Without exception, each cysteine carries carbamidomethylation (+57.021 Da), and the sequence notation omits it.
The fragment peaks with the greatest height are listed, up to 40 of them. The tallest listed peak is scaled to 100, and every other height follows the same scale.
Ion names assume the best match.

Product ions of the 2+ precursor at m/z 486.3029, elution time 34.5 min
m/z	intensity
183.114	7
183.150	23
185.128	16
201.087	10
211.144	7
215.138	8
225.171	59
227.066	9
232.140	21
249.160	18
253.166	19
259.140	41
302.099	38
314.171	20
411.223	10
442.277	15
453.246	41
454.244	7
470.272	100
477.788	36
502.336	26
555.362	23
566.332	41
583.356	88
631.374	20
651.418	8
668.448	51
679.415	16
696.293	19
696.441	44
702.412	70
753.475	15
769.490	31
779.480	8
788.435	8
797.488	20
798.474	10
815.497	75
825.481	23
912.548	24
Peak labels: 502.336 y4, 631.374 y5, 702.412 y6, 815.497 y7, 470.272 b4, 583.356 b5, 696.441 b6, 797.488 b7, 259.140 y2-NH3, 798.474 y7-NH3, 253.166 b2-NH3, 453.246 b4-NH3, 566.332 b5-NH3, 679.415 b6-NH3, 779.480 b7-H2O, 442.277 a4, 555.362 a5, 668.448 a6, 769.490 a7, 477.788 parent-NH3++, 185.128 LA internal, 201.087 AE internal, 215.138 LT internal, 314.171 LAE internal
Proposed peptides:
1. RLAELLTR (confidence 0.99)
Modified residues: none; Mass error: -1.1 ppm; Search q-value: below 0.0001; Source protein: Cilia- and flagella-associated protein 53 (LMXM_23_1450, E9AWH7); Stretches of unproven order: none

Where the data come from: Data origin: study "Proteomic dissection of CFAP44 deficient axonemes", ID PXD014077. The sample was obtained from Leishmania mexicana MHOM/GT/2001/U1103. Sample conditions: strain: MHOM/GT/2001/U1103 Cas9 T7; material: flagellar skeletons (axonemes) of promastigotes; genotype: parental (Cas9 T7); extract: detergent- and salt-insoluble flagellar skeleton fraction. Proteins were subjected to digestion with trypsin. MS instrument: Q Exactive | fragmentation: HCD.